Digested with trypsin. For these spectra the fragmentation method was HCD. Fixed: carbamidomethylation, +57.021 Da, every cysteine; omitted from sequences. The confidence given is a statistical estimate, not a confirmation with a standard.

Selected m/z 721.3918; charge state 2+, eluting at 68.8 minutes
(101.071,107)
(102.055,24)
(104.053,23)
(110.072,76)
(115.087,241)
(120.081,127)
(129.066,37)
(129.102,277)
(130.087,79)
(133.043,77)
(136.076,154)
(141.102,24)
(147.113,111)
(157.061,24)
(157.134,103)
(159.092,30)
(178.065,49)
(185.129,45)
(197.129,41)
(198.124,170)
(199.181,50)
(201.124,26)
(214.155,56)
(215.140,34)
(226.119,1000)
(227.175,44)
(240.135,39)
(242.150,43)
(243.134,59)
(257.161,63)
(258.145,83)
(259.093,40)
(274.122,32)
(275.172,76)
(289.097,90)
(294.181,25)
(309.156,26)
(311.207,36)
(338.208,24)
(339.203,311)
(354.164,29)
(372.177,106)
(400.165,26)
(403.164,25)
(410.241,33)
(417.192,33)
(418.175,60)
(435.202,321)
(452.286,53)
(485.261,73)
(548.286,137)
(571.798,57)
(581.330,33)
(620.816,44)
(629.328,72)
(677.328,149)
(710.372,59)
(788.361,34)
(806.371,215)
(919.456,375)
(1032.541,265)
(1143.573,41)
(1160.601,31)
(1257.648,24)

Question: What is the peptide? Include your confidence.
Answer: LAPQILEEICQK (confidence 99%)

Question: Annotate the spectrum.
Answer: 147.113 y1; 275.172 y2; 435.202 y3; 548.286 y4; 677.328 y5; 806.371 y6; 919.456 y7; 1032.541 y8; 1160.601 y9; 1257.648 y10; 629.328 y10^2; 185.129 b2; 410.241 b4; 129.102 y1-H2O; 130.087 y1-NH3; 257.161 y2-H2O; 258.145 y2-NH3; 417.192 y3-H2O; 418.175 y3-NH3; 788.361 y6-H2O; 1143.573 y9-NH3; 571.798 y9-H2O^2; 620.816 y10-NH3^2; 157.134 a2; 339.203 int(PQI); 354.164 int(LEE-H2O); 372.177 int(LEE); 403.164 int(EIC); 452.286 int(PQIL); 485.261 int(ILEE); 581.330 int(PQILE); 710.372 int(PQILEE); 101.071 imm. Q; 102.055 imm. E; 133.043 imm. C(cam)

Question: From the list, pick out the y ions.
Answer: y1, y2, y3, y4, y5, y6, y7, y8, y9 and y10.

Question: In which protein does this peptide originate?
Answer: APOBEC1 complementation factor (A1cf, Q5YD48), residues 446 to 457.

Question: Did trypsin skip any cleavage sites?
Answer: None present.